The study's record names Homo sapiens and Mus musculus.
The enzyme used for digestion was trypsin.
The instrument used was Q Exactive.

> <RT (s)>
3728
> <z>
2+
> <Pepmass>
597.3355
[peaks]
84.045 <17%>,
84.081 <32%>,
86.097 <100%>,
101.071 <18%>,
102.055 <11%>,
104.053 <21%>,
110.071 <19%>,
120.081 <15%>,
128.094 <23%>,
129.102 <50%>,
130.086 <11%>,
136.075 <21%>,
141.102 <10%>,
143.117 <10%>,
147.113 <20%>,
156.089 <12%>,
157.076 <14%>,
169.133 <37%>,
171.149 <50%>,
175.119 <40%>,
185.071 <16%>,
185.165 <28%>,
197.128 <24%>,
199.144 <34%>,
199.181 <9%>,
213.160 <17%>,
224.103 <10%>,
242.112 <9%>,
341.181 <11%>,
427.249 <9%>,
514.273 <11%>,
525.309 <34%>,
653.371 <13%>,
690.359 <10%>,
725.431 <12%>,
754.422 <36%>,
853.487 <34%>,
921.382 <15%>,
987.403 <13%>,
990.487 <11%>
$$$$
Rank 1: GSPVVTHDLLR - 0.99
Mods: none | Molecular formula: C52H88N16O16 | Calculated mass: 1192.6564 Da | Mass error: +0.0 ppm | Backbone bonds with an ion: 6 of 10 | Protein match: E3 ubiquitin-protein ligase HECTD1 (HECTD1, Q9ULT8) | Location: 289-299 | Taxon: Homo sapiens | Observed mass: 1192.656 Da
Fragment assignments: 86.097 is immonium L/I, 110.071 is immonium H, 175.119 is y1, 224.103 is b3-H2O, 242.112 is b3, 341.181 is b4, 427.249 is y7²⁺, 525.309 is y9²⁺, 653.371 is y5, 754.422 is y6, 853.487 is y7